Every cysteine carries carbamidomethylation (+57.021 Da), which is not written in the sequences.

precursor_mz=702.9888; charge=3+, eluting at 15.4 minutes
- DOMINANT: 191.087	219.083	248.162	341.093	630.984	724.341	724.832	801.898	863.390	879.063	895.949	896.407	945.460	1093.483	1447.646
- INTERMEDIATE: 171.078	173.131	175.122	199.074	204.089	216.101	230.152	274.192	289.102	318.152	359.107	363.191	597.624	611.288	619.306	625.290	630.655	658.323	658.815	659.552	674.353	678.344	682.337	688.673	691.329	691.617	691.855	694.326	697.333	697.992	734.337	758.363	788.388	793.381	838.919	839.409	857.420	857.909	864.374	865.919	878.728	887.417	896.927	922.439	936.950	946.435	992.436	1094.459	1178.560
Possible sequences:
* ESCQSTVHQQDETTIDTK: high
Calculated monoisotopic mass: 2105.9171 Da; Intensity explained: 18%; Cleavages seen: 8 of 17; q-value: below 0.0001; Species: Homo sapiens; Observed mass: 2105.945 Da
Explained peaks: 248.162 (y2), 363.191 (y3), 922.439 (y8), 1178.560 (y10), 658.323 (y11++), 758.363 (y13++), 801.898 (y14++), 865.919 (y15++), 230.152 (y2-H2O), 793.381 (y14-NH3++), 857.420 (y15-NH3++), 199.074 (b2-H2O), 359.107 (b3-H2O), 864.374 (b15-NH3++)

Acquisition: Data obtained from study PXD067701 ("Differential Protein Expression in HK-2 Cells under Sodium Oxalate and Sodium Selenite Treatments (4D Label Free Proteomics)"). Sample from Homo sapiens. The sample: strain: HK-2; material: cells; treatment: sodium oxalate. Proteolytic enzyme: trypsin. Recorded with HCD fragmentation (instrument: Q Exactive).